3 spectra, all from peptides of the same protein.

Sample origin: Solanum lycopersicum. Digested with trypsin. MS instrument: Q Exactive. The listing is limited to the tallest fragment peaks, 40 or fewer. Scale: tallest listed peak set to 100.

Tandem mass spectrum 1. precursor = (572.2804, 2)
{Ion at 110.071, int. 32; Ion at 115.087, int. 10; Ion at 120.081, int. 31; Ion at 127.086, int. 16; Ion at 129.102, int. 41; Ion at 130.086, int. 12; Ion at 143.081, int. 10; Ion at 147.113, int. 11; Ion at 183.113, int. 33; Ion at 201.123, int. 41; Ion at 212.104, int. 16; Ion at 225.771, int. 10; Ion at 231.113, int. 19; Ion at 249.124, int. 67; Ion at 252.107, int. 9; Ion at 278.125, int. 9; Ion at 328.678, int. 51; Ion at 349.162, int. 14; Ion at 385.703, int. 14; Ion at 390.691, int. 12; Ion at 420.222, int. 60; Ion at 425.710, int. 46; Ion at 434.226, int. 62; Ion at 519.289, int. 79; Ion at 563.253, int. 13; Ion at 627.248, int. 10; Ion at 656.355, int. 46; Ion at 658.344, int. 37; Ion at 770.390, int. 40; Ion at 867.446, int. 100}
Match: EFPNHVSTGR
Probability: 99%
Fragment ions: 420.22 is y4; 519.29 is y5; 656.36 is y6; 328.68 is y6++; 770.39 is y7; 385.70 is y7++; 867.45 is y8; 434.23 is y8++; 425.71 is y8-NH3++; 249.12 is a2; 212.10 is internal-PN; 349.16 is internal-PNH; 110.07 is imm. H; 120.08 is imm. F

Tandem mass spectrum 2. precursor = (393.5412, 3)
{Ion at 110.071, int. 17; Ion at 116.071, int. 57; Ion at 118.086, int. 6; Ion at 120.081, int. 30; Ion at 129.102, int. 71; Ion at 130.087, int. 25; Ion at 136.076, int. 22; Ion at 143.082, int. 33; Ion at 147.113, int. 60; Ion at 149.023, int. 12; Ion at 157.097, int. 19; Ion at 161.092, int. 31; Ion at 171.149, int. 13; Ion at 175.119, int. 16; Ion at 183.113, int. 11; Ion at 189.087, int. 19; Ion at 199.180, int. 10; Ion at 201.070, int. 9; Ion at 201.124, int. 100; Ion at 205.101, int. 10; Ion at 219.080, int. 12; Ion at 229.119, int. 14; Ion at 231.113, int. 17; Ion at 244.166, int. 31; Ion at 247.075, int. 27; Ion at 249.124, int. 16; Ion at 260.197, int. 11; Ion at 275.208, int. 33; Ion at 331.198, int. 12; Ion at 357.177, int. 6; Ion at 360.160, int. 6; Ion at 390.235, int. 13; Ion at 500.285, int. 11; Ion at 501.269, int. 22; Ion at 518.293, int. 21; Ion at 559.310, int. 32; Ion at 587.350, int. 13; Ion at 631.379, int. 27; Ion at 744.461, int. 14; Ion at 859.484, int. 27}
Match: STMDIIQDKK
Probability: 99%
Fragment ions: 147.11 is y1; 275.21 is y2; 390.24 is y3; 518.29 is y4; 631.38 is y5; 744.46 is y6; 859.48 is y7; 189.09 is b2; 129.10 is y1-H2O; 130.09 is y1-NH3; 500.29 is y4-H2O; 501.27 is y4-NH3; 161.09 is a2; 357.18 is internal-IQD; 360.16 is internal-MDI

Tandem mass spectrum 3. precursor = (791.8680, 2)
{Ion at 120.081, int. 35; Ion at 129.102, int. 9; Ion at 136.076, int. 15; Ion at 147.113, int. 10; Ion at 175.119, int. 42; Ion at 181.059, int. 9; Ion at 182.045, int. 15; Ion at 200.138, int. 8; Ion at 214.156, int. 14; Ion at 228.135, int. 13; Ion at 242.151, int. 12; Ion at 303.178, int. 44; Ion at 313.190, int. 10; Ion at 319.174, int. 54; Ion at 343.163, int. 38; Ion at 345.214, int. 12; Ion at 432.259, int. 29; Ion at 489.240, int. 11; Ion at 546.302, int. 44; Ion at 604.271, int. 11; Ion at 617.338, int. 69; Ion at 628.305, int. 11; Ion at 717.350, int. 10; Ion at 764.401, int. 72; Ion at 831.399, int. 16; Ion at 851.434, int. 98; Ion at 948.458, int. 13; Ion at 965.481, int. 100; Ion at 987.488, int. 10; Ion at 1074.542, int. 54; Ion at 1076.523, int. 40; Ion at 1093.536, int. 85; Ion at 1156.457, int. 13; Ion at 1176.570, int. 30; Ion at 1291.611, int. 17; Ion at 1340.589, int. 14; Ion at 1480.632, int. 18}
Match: LNDM(+15.99)QNSFANLGSR
Probability: 99%
Fragment ions: 175.12 is y1; 319.17 is y3; 432.26 is y4; 546.30 is y5; 617.34 is y6; 764.40 is y7; 851.43 is y8; 965.48 is y9; 1093.54 is y10; 228.14 is b2; 343.16 is b3; 948.46 is y9-NH3; 1076.52 is y10-NH3; 1291.61 is y12-CH4SO; 200.14 is a2; 120.08 is imm. F

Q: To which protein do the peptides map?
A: GDSL esterase/lipase (A0A3Q7J6Z2).

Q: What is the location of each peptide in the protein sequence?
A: EFPNHVSTGR (359-368), LNDMQNSFANLGSR (558-571), STMDIIQDKK (580-589).

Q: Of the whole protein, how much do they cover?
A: 34 of 909 residues, which is 4%.